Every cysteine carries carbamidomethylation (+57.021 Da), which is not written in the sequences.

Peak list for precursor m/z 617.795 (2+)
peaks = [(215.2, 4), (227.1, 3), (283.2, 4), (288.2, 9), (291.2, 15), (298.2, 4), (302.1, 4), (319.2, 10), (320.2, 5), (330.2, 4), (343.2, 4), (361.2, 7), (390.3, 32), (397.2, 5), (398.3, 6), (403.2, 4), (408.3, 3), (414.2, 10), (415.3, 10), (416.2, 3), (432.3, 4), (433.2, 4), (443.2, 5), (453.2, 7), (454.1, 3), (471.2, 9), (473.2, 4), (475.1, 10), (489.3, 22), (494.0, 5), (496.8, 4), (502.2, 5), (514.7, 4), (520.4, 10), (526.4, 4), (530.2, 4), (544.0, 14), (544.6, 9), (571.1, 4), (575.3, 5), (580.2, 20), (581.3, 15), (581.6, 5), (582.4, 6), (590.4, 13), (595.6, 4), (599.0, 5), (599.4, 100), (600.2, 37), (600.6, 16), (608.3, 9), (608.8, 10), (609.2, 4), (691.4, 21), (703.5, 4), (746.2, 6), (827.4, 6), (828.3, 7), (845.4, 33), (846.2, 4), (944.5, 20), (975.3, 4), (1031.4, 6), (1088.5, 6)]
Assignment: TANEGATTVVSGAG
Probability correct: 99%
Close rivals: none found
Calculated monoisotopic mass: 1233.5837 Da | Intensity explained: 34% | Bond coverage: 9 of 13 | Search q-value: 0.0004 | Source protein: Uncharacterized protein (AB1Y20_010262, A0AB34K8E2) | Position in protein: 637-650 | Neutral mass: 1233.575 Da | Residues the ladder does not order: T1-E4, A13-G14
Fragment matches: 845.4 -> b9 | 390.3 -> y5 | 489.3 -> y6 | 691.4 -> y8 | 944.5 -> b10 | 291.2 -> y4 | 590.4 -> y7 | 608.8 -> prec-H2O^2 | 471.2 -> y6-H2O | 1088.5 -> b12 | 827.4 -> b9-H2O | 398.3 -> b4-H2O | 1031.4 -> b11 | 746.2 -> b8 | 473.2 -> b5 | 526.4 -> b6-H2O | 416.2 -> b4

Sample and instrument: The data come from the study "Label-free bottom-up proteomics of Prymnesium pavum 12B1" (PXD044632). The origin of the sample is Prymnesium parvum. Recorded for this sample: strain: 12B1; material: lyophilized cell pellet; extract: tryptic peptides (urea/SDS lysate). Digestion was done with trypsin. Tandem mass spectra were obtained on Orbitrap Fusion by means of CID fragmentation. MS2 resolution: low (0.5 m/z tolerance).